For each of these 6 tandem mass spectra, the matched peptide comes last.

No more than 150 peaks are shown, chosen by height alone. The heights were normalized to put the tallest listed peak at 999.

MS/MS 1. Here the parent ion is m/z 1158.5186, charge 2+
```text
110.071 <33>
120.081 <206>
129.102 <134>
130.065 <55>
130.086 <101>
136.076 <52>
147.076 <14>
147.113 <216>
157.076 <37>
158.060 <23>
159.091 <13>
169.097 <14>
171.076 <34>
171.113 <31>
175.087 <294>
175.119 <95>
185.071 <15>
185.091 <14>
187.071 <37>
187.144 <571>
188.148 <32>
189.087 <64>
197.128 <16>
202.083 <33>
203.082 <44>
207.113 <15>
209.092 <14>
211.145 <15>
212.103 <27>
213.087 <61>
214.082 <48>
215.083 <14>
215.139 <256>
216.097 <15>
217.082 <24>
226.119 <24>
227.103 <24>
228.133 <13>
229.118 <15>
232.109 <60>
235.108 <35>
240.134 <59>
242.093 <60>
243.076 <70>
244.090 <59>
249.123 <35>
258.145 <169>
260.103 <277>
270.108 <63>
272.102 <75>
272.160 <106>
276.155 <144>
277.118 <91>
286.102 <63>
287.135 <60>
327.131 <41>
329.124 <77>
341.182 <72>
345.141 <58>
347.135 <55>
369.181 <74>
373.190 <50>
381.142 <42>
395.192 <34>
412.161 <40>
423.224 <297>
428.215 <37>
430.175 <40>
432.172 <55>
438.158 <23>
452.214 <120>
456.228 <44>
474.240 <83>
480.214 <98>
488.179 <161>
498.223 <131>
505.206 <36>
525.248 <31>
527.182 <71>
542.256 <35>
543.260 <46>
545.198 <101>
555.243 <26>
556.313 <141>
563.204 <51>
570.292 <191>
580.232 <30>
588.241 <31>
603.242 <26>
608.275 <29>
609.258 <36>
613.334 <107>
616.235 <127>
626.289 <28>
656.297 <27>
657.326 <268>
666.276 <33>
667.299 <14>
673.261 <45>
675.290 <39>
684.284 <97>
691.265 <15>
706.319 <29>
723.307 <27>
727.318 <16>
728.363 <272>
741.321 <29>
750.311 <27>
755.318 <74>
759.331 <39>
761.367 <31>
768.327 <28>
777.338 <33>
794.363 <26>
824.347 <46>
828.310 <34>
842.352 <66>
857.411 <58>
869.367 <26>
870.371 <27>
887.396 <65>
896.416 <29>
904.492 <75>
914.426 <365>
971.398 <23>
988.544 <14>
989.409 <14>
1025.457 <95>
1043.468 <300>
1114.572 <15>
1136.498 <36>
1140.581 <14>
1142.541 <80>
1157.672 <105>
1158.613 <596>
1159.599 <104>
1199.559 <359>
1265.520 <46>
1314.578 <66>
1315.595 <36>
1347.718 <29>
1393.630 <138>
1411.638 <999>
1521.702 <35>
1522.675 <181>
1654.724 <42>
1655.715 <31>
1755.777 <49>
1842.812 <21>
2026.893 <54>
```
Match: QSASSYNNHFEKQSSFDSPR
Reliability: 90%
Chemical formula: C98H142N30O36; Theoretical neutral mass: 2315.0203 Da; Precursor error: +1.0 ppm
Fragment matches:
110.07: H immonium
120.08: F immonium
136.08: Y immonium
175.12: y1
216.10: b2
270.11: b3-NH3
287.14: b3
456.23: y4-H2O
474.24: y4
777.34: y7-H2O
971.40: b9-H2O
989.41: b9
1136.50: b10
1265.52: b11
1393.63: b12
1521.70: b13
1842.81: b16
2026.89: b18-H2O

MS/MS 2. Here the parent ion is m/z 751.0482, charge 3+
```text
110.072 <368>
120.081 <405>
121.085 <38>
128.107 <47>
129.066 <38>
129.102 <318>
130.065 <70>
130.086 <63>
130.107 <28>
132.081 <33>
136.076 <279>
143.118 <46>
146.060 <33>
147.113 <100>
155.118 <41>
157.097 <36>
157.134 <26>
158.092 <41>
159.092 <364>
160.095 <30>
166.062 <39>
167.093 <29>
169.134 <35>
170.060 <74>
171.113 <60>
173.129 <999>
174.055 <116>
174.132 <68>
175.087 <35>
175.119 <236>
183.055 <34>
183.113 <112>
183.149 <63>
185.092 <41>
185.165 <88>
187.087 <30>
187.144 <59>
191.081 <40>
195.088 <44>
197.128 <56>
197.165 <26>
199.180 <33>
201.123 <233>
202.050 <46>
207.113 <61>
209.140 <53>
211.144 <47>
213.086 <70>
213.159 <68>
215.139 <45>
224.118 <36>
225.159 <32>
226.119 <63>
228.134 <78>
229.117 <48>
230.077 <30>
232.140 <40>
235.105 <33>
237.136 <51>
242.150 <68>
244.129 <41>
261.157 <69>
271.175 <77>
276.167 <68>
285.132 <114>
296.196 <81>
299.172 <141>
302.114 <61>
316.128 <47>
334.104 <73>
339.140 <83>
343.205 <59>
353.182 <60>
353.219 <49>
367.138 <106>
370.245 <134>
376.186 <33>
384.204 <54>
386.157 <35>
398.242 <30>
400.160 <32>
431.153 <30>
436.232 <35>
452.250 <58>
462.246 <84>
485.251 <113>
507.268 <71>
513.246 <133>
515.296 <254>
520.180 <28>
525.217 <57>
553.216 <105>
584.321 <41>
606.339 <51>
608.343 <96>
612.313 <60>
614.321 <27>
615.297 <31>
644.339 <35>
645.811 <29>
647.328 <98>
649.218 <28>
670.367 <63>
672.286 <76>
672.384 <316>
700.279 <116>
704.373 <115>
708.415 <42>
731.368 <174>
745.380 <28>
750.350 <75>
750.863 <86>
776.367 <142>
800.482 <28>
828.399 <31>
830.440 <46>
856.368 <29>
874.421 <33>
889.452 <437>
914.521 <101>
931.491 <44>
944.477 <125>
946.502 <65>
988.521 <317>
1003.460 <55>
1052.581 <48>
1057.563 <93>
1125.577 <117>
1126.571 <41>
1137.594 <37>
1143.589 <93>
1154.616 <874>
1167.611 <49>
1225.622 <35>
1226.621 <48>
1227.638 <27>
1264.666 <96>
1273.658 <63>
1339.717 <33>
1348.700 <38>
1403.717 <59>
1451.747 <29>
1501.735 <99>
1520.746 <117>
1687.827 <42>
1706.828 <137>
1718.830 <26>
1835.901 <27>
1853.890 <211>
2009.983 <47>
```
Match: AGLGVFWGDGHPLNVSEPVSGR
Reliability: 99%
Chemical formula: C101H151N29O30; Theoretical neutral mass: 2250.1182 Da; Precursor error: +2.0 ppm
Fragment matches:
110.07: H immonium
120.08: F immonium
121.09: F immonium M+1
129.07: b2
158.09: y1-NH3
159.09: W immonium
160.10: W immonium M+1
175.12: y1
226.12: internal-VSG-H2O
228.13: internal-GLG
230.08: internal-GDG
232.14: y2
242.15: b3
244.13: internal-VSG
271.18: a4
299.17: b4
367.14: internal-GDGH
370.25: a5
398.24: b5
462.25: internal-HPLN
515.30: y5
644.34: y6
731.37: y7
830.44: y8
944.48: y9
1057.56: y10
1137.59: y11-NH3
1154.62: y11
1273.66: y12-H2O
1348.70: y13
1706.83: y16
1718.83: b17-H2O
1853.89: y17
2009.98: y19

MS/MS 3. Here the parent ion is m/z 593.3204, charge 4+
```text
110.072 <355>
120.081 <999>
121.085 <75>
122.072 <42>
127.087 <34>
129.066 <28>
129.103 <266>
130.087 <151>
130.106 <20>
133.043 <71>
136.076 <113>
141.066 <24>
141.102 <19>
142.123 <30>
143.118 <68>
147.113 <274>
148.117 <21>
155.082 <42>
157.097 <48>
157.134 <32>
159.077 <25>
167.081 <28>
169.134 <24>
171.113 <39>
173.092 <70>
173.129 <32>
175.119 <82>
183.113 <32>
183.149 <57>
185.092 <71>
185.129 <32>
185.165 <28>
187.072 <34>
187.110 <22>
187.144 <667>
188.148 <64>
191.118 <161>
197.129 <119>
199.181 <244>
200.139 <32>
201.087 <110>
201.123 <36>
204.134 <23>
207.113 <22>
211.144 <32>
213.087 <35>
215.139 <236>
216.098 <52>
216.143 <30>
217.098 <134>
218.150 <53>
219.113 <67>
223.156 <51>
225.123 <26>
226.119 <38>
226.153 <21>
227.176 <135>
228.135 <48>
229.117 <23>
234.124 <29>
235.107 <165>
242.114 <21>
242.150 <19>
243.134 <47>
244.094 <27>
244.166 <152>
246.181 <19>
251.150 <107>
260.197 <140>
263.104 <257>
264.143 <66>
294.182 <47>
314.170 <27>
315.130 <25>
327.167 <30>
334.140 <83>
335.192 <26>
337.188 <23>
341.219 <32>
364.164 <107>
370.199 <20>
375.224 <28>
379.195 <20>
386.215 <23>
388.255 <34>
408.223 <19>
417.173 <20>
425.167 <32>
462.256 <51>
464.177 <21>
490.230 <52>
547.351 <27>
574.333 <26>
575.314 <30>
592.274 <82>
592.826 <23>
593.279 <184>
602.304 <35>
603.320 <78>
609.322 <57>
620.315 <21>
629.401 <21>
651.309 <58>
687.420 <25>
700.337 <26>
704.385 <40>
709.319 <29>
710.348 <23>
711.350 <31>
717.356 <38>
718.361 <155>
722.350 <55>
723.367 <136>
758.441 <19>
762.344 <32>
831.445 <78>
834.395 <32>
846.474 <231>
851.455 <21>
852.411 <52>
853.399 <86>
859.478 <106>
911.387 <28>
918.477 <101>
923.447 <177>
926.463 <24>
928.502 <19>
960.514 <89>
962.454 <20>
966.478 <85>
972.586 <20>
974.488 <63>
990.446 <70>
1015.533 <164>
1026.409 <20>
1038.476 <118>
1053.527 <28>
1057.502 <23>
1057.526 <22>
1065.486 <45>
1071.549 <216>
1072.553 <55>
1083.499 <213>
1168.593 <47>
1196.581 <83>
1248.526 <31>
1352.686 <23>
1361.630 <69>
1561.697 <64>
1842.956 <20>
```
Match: ELATLHHIC(cam)VSHLTELQGLAK
Reliability: 90%
Chemical formula: C104H172N30O31S; Theoretical neutral mass: 2369.2526 Da; Precursor error: -0.0 ppm
Fragment matches:
110.07: H immonium
129.10: y1-H2O
130.09: y1-NH3
130.11: y1-H2O M+1
133.04: C(cam) immonium
147.11: y1
148.12: y1 M+1
200.14: y2-H2O
201.12: y2-NH3
215.14: a2
216.14: a2 M+1
218.15: y2
225.12: b2-H2O
243.13: b2
314.17: b3
388.26: y4
629.40: y6
758.44: y7
1057.53: b9-H2O
1842.96: y16

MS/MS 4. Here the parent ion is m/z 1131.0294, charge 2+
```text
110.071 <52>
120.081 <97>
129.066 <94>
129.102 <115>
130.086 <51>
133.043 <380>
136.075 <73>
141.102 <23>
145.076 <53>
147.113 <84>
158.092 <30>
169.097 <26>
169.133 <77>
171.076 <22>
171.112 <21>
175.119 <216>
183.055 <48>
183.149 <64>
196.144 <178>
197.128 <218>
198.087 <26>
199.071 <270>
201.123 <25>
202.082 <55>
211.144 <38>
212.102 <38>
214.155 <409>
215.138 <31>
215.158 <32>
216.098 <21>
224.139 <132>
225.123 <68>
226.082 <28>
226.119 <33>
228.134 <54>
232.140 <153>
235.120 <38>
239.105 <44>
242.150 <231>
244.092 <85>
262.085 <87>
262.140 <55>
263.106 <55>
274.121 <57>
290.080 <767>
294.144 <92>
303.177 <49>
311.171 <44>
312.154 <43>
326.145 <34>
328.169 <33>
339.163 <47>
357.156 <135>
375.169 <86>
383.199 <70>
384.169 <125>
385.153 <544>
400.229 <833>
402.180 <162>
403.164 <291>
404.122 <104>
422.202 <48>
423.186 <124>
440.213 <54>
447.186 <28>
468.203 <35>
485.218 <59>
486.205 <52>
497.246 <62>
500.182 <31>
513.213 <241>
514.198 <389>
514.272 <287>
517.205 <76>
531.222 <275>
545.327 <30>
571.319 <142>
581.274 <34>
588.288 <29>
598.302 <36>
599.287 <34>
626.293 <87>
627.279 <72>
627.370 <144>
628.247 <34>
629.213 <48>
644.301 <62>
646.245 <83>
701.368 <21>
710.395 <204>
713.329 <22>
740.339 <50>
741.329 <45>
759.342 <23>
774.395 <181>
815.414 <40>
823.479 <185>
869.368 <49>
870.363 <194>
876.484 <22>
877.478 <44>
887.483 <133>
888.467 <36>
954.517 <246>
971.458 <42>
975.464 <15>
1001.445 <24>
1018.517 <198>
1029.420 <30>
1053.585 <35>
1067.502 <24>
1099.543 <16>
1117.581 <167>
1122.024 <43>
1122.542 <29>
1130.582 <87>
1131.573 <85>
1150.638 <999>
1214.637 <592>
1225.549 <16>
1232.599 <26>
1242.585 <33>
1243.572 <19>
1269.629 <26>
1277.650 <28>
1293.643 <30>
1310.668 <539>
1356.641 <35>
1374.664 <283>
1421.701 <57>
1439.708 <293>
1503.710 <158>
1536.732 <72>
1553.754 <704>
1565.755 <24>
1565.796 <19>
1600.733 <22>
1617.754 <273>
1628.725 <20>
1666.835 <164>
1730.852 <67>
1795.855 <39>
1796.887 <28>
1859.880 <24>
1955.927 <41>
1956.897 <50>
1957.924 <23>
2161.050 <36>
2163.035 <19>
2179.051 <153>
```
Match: QIC(cam)EINEC(cam)PVMLM(ox)LNPAGR
Reliability: 99%
Chemical formula: C93H157N27O30S4; Theoretical neutral mass: 2260.0473 Da; Precursor error: -1.3 ppm
Fragment matches:
129.07: internal-AG
133.04: C(cam) immonium
141.10: internal-PA-CO
158.09: y1-NH3
169.10: internal-PA
169.13: internal-PV-CO
175.12: y1
197.13: internal-PV
212.10: internal-NP
214.16: a2
215.16: a2 M+1
216.10: internal-NE-CO
224.14: b2-H2O
225.12: b2-NH3
226.08: internal-NE-H2O
226.12: internal-PAG
228.13: internal-IN
232.14: y2
242.15: b2
244.09: internal-NE
262.09: internal-C(cam)E-CO
274.12: internal-IC(cam)
290.08: internal-C(cam)E
303.18: y3
328.17: internal-PVM
357.16: internal-C(cam)PV
375.17: internal-M(ox)LN
383.20: y4-NH3
384.17: b3-H2O
385.15: b3-NH3
400.23: y4
402.18: b3
403.16: internal-IC(cam)E
404.12: internal-NEC(cam)
497.25: y5-NH3
513.21: b4-H2O
514.20: b4-NH3
514.27: y5
517.21: internal-C(cam)EIN
531.22: b4
588.29: internal-PVMLM(ox)
626.29: b5-H2O
627.28: b5-NH3
644.30: b5
701.37: internal-PVMLM(ox)L
710.40: y7-CH4SO
740.34: b6-H2O
741.33: b6-NH3
774.40: y7
823.48: y8-CH4SO
870.36: b7-NH3
887.48: y8
954.52: y9-CH4SO
1001.45: y17-H2O²⁺
1018.52: y9
1029.42: b8-H2O
1053.59: y10-CH4SO
1117.58: y10
1122.02: p-H2O²⁺
1150.64: y11-CH4SO
1214.64: y11
1310.67: y12-CH4SO
1374.66: y12
1439.71: y13-CH4SO
1503.71: y13
1553.75: y14-CH4SO
1600.73: y14-NH3
1617.75: y14
1666.84: y15-CH4SO
1859.88: y16

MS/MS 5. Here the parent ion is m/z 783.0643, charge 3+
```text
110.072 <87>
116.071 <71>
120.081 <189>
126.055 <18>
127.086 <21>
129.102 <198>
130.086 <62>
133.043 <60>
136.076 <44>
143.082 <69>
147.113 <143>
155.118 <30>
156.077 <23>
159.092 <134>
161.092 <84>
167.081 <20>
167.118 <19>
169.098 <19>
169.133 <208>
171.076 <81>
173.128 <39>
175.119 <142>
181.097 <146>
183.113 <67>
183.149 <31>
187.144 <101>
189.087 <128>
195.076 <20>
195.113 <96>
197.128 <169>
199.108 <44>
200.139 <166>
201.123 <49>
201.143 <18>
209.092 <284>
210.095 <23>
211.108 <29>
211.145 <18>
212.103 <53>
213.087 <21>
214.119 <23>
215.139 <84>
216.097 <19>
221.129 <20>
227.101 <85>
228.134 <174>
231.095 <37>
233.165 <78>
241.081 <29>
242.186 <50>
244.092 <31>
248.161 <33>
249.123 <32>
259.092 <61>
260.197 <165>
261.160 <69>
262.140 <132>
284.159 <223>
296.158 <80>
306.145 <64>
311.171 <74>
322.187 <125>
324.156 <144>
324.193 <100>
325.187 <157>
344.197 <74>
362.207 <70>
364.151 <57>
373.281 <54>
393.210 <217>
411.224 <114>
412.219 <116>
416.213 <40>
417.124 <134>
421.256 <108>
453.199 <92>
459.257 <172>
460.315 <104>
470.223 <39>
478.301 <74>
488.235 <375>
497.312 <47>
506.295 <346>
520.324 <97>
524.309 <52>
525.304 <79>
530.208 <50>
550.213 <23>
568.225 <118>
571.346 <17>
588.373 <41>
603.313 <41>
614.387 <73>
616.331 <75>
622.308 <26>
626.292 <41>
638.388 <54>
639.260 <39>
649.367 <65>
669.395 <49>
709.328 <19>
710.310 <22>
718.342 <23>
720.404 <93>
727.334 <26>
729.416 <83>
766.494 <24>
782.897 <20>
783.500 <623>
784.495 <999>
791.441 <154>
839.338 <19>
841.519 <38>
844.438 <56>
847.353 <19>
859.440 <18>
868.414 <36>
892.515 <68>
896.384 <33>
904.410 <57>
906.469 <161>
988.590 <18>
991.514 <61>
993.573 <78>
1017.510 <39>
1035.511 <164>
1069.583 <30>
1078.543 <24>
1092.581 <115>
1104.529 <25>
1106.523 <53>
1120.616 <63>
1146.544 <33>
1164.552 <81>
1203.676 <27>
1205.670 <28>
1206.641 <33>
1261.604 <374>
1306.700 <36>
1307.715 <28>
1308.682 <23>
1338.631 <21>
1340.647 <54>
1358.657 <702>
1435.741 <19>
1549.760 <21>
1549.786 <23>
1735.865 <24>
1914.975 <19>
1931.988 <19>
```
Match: STLNPVWNETLTFDLKPEDK
Reliability: 99%
Chemical formula: C106H163N25O35; Theoretical neutral mass: 2346.1743 Da; Precursor error: -1.4 ppm
Fragment matches:
120.08: F immonium
129.10: y1-H2O
130.09: y1-NH3
147.11: y1
159.09: W immonium
161.09: a2
171.08: b2-H2O
189.09: b2
262.14: y2
284.16: b3-H2O
416.21: b4
470.22: y4-H2O
488.24: y4
616.33: y5
729.42: y6
844.44: y7
991.51: y8
1306.70: y11
1307.72: y11 M+1
1435.74: y12
1549.79: y13
1735.87: y14
1914.98: y16-NH3
1931.99: y16

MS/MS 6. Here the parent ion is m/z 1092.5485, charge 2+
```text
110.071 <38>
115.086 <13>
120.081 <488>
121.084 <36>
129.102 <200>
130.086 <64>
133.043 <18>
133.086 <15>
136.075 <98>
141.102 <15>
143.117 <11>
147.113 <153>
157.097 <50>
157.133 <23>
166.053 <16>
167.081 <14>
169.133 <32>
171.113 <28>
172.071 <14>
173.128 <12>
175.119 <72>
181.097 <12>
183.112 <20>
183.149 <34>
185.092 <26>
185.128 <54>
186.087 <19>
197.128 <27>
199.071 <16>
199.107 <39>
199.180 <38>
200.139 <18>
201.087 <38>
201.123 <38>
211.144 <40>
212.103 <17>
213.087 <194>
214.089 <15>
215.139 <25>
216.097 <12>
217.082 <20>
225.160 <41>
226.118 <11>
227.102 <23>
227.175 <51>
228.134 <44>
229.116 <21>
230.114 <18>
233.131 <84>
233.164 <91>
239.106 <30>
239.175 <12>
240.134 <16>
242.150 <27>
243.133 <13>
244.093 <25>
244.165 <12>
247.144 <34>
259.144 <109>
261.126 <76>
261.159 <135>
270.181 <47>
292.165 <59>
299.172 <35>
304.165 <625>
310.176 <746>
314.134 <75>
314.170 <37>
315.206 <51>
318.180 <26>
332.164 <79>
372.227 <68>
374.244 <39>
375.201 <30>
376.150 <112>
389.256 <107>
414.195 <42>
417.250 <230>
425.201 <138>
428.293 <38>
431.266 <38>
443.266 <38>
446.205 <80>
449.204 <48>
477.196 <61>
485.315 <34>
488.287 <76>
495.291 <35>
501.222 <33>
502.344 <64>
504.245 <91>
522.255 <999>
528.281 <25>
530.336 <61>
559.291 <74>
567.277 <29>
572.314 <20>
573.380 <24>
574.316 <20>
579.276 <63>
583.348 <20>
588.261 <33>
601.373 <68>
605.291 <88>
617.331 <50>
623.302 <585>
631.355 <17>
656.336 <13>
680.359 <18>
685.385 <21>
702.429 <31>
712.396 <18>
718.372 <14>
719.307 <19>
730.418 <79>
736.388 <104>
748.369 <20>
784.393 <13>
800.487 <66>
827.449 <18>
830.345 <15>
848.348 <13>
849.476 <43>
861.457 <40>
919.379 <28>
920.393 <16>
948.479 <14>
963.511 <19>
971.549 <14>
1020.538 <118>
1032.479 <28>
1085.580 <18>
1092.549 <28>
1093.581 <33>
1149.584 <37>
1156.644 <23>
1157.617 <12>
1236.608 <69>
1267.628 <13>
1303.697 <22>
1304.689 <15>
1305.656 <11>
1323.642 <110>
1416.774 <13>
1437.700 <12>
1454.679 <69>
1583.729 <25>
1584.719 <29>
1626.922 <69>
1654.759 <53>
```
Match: GVFLLAEMSSEGNLITPDYK
Reliability: 99%
Chemical formula: C98H154N22O32S; Theoretical neutral mass: 2183.0820 Da; Precursor error: +0.2 ppm
Fragment matches:
120.08: F immonium
121.08: F immonium M+1
129.10: a2
130.09: y1-NH3
136.08: Y immonium
147.11: y1
157.10: b2
157.13: internal-LA-CO
171.11: internal-TP-CO
172.07: internal-GN
181.10: internal-TP-H2O
185.09: internal-PD-CO
185.13: internal-LA
197.13: internal-IT-H2O
199.07: internal-SE-H2O
199.11: internal-TP
199.18: internal-LL-CO
200.14: internal-NL-CO
201.09: internal-AE
213.09: internal-PD
214.09: internal-PD M+1
215.14: internal-IT
217.08: internal-SE
227.18: internal-LL
228.13: internal-NL
233.16: internal-FL-CO
247.14: internal-VF
261.16: internal-FL
292.17: y2-H2O
304.17: b3
310.18: y2
314.13: internal-TPD
314.17: internal-LAE
374.24: internal-FLL
376.15: internal-PDY
389.26: a4
414.20: internal-EGNL
417.25: b4
425.20: y3
477.20: internal-TPDY
504.25: y4-H2O
522.26: y4
530.34: b5
573.38: a6
601.37: b6
605.29: y5-H2O
623.30: y5
712.40: b7-H2O
718.37: y6-H2O
730.42: b7
736.39: y6
849.48: y7
861.46: b8
948.48: b9
963.51: y8
1020.54: y9
1092.55: p²⁺
1149.58: y10
1236.61: y11
1323.64: y12
1454.68: y13
1583.73: y14
1584.72: y14 M+1
1654.76: y15

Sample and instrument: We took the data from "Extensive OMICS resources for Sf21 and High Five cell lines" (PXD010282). Species in the dataset: Spodoptera frugiperda and Trichoplusia ni. Protein digestion was performed with trypsin. Peaks come from MaxQuant's processed lists, in which most multiply charged fragments are given as 1+.